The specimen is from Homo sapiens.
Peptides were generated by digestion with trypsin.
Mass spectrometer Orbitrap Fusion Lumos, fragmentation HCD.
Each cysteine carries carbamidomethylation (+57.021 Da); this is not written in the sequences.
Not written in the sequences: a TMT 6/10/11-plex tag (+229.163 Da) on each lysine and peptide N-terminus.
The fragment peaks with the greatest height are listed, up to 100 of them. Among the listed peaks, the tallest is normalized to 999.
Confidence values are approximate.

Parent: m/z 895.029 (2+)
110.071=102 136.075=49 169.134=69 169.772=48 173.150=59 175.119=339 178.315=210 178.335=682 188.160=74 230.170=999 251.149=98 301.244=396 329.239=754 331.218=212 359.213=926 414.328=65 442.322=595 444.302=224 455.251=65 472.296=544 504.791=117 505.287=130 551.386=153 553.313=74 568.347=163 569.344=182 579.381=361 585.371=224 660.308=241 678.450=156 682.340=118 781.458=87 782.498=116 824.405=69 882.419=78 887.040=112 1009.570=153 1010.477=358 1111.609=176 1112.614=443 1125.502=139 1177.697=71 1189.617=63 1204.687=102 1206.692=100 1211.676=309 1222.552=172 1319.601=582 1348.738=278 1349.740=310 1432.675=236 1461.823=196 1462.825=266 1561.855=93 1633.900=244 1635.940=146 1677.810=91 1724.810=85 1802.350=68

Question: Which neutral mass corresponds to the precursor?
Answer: Neutral mass: 1788.043 Da; formula: (m/z − 1.00728) × 2.

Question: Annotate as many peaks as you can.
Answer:
175.12 y1
585.37 y5
1111.61 y10
329.24 b1
442.32 b2
579.38 b3
678.45 b4
504.79 b7 2+
553.31 b8 2+
1204.69 b9
568.35 y5-NH3
301.24 a1
414.33 a2
551.39 a3
110.07 imm H
230.17 tag ion
505.29 b7 2+ isotope

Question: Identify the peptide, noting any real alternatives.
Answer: VLHVSENPVPLTVR (99%)
Probably co-isolated: ELPPDQAEYCIAR, 2+, precursor 895.95. Ions: b2 472.30, y7 882.42, y8 1010.48, y9 1125.50, y10 1222.55, y11 1319.60